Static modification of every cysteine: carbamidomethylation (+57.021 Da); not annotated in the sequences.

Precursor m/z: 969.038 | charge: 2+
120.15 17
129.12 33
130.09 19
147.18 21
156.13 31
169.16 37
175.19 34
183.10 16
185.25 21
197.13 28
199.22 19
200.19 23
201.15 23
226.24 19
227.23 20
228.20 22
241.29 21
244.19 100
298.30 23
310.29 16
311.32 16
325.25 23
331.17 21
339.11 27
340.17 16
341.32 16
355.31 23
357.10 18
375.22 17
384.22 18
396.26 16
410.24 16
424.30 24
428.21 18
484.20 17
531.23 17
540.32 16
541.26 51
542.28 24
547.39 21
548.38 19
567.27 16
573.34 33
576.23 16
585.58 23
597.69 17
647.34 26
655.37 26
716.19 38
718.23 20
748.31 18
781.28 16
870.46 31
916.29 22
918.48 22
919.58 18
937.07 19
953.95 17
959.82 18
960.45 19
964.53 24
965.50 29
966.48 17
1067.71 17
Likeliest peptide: RTSLDSPLPVQVIEASPK
Assignment confidence: 50%
Runners-up: RTSLDSPLPVQVLEASPK (prob. 50%)
Measured neutral mass: 1936.061 Da
Matched peaks (top candidate):
- a1 or y1-H2O, 129.12
- y1, 147.18
- y2-H2O, 226.24
- y2-NH3, 227.23
- b2-NH3, 241.29
- y2, 244.19
- y3, 331.17
- y4-H2O, 384.22
- y5, 531.23
- b5, 573.34
- b8, 870.46
- y10, 1067.71

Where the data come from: The sample material stems from Salmonella phage SPN3US. Recorded for this sample: material: cells; medium: M9CA medium with glucose. The digest was prepared with trypsin. Instrument: Orbitrap Fusion Lumos. Fragments were measured at unit resolution, so match them within 0.5 m/z.